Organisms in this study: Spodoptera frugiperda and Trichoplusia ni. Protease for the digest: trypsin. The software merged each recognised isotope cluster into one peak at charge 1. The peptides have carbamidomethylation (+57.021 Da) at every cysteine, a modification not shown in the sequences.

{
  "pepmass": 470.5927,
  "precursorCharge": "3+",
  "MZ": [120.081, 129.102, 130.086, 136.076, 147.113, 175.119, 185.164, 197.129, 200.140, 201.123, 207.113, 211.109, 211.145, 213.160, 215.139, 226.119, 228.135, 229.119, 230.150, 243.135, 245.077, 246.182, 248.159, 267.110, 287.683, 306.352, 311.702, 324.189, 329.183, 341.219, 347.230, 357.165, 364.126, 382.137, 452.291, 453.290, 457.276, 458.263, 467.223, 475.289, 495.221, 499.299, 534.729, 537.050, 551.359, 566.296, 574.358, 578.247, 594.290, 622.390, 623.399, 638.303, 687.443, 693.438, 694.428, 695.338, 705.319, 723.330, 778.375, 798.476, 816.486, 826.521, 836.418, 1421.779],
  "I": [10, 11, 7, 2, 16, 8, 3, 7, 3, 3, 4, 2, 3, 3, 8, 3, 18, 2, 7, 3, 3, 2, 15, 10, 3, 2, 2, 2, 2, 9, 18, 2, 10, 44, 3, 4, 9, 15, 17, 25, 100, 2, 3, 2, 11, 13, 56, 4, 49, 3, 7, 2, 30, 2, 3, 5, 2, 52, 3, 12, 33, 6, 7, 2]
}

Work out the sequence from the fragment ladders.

The precursor appears at m/z 470.5927 with charge 3+; its neutral mass is 1408.756 Da.

Beginning at water plus a proton (19.018), read the y ions from the C-terminus:
y1 147.113: +128.095 = K
y2 248.159: +101.046 = T
y3 347.230: +99.071 = V
y4 475.289: +128.059 = Q
y5 574.358: +99.069 = V
y6 687.443: +113.085 = L/I
y7 816.486: +129.043 = E
Subtract the last y ion from the whole peptide (MH+): 593.28 = an unassigned stretch

b series | from N-terminus | start H+ (1.007):
b2 267.110: +266.103 = a gap consistent with E + H
b3 382.137: +115.027 = D
b4 495.221: +113.084 = L/I
b5 594.290: +99.069 = V
b6 723.330: +129.040 = E
b7 836.418: +113.088 = L/I

Combined: {266.103}DLVELVQVTK. These steps give only the mass of each gap. Each L may be isoleucine.

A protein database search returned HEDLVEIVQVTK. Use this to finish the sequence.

266.103 Da is HE, whose residues add up to 266.102.
The peptide's calculated mass is 1408.756 Da.

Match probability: 99%
Peaks accounted for: 147.113 y1, 248.159 y2, 347.230 y3, 475.289 y4, 574.358 y5, 287.683 y5++, 687.443 y6, 816.486 y7, 267.110 b2, 382.137 b3, 495.221 b4, 594.290 b5, 723.330 b6, 836.418 b7, 129.102 y1-H2O, 130.086 y1-NH3, 230.150 y2-H2O, 457.276 y4-H2O, 458.263 y4-NH3, 798.476 y7-H2O, 364.126 b3-H2O, 705.319 b6-H2O, 467.223 a4, 566.296 a5, 695.338 a6, 185.164 int LV-CO, 200.140 int VQ-CO, 201.123 int VT, 213.160 int LV, 215.139 int EI-CO, 228.135 int VQ, 229.119 int DL, 243.135 int EI, 245.077 int ED, 329.183 int QVT, 341.219 int IVQ